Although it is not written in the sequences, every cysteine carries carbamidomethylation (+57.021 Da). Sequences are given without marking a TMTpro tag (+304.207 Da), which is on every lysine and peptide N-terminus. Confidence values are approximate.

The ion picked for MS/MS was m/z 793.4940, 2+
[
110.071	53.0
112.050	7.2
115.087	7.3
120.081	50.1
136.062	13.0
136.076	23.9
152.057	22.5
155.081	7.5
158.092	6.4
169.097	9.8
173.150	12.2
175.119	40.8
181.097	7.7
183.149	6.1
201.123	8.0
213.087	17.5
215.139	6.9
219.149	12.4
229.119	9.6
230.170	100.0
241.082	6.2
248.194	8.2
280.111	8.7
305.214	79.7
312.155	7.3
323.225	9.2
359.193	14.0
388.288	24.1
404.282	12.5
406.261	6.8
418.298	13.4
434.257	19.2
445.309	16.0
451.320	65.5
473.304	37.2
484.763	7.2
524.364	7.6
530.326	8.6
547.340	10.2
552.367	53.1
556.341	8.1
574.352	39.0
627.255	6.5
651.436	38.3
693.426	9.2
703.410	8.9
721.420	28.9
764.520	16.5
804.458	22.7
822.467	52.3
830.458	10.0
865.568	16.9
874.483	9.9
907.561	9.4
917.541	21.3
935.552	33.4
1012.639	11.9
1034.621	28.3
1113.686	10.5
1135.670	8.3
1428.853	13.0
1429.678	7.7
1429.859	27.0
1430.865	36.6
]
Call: PATFTIVTK
Assignment confidence: secure, 99%
Calculated monoisotopic mass: 1584.9736 Da
Bonds covered: 7 of 8
Protein match: Filamin-C (FLNC, Q14315)
Location: 1877-1885
Measured neutral mass: 1584.973 Da
Fragment annotation:
[
110.071	53.0 "none"
112.050	7.2 "none"
115.087	7.3 "none"
120.081	50.1 "immonium F"
136.062	13.0 "none"
136.076	23.9 "none"
152.057	22.5 "none"
155.081	7.5 "none"
158.092	6.4 "none"
169.097	9.8 "none"
173.150	12.2 "none"
175.119	40.8 "none"
181.097	7.7 "none"
183.149	6.1 "none"
201.123	8.0 "internal-VT"
213.087	17.5 "none"
215.139	6.9 "internal-TI"
219.149	12.4 "none"
229.119	9.6 "none"
230.170	100.0 "none"
241.082	6.2 "none"
248.194	8.2 "none"
280.111	8.7 "none"
305.214	79.7 "cleaved tag"
312.155	7.3 "none"
323.225	9.2 "none"
359.193	14.0 "none"
388.288	24.1 "none"
404.282	12.5 "none"
406.261	6.8 "none"
418.298	13.4 "none"
434.257	19.2 "none"
445.309	16.0 "a2+"
451.320	65.5 "y1+"
473.304	37.2 "b2+"
484.763	7.2 "none"
524.364	7.6 "none"
530.326	8.6 "none"
547.340	10.2 "none"
552.367	53.1 "y2+"
556.341	8.1 "b3-H2O+"
574.352	39.0 "b3+"
627.255	6.5 "none"
651.436	38.3 "y3+"
693.426	9.2 "a4+"
703.410	8.9 "b4-H2O+"
721.420	28.9 "b4+"
764.520	16.5 "y4+"
804.458	22.7 "b5-H2O+"
822.467	52.3 "b5+"
830.458	10.0 "none"
865.568	16.9 "y5+"
874.483	9.9 "none"
907.561	9.4 "a6+"
917.541	21.3 "b6-H2O+"
935.552	33.4 "b6+"
1012.639	11.9 "y6+"
1034.621	28.3 "b7+"
1113.686	10.5 "y7+"
1135.670	8.3 "b8+"
1428.853	13.0 "none"
1429.678	7.7 "none"
1429.859	27.0 "none"
1430.865	36.6 "none"
]

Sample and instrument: In terms of species, the sample is from Homo sapiens. Protease used: trypsin. Fragmentation was carried out by HCD, with Orbitrap Exploris 480 as the instrument.